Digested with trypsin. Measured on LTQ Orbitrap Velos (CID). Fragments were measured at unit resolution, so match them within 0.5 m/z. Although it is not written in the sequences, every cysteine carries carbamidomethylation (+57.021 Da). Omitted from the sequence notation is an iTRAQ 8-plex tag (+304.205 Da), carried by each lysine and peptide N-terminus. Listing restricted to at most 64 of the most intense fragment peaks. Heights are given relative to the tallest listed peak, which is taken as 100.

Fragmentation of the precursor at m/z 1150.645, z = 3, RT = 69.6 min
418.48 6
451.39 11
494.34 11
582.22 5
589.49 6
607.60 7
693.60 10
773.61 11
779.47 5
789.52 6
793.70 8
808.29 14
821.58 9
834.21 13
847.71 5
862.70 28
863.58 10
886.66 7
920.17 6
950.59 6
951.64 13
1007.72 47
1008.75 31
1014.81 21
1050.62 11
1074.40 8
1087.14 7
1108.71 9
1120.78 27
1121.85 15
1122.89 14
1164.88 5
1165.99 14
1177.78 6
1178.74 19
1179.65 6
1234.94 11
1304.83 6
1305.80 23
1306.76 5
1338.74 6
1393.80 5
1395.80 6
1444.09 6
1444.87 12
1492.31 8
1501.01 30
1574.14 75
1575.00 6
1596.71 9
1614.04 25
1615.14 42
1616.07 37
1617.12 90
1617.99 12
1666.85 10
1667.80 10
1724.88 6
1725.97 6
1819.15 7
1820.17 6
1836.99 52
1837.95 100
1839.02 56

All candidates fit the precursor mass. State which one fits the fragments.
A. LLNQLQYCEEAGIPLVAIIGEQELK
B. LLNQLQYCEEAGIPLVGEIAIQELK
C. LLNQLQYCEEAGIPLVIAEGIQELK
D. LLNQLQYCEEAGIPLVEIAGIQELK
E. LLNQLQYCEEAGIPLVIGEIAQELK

A, that is, LLNQLQYCEEAGIPLVAIIGEQELK. How many b and y ions match? 17 for A, 14 for B, 15 for C, 14 for D and 14 for E.

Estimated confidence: very high, 99%
Identified fragments: 418.48 b1, 451.39 y1, 693.60 y3, 773.61 b4, 821.58 y4, 834.21 b11²⁺, 862.70 b12²⁺, 886.66 b5, 950.59 y5, 1007.72 y6, 1008.75 y6 isotope, 1014.81 b6, 1120.78 y7, 1121.85 y7 isotope, 1165.99 b18²⁺, 1177.78 b7, 1304.83 y9, 1444.09 b23²⁺, 1614.04 y12, 1666.85 b11, 1667.80 b11 isotope, 1819.15 b13-H2O, 1820.17 b13-H2O isotope, 1836.99 b13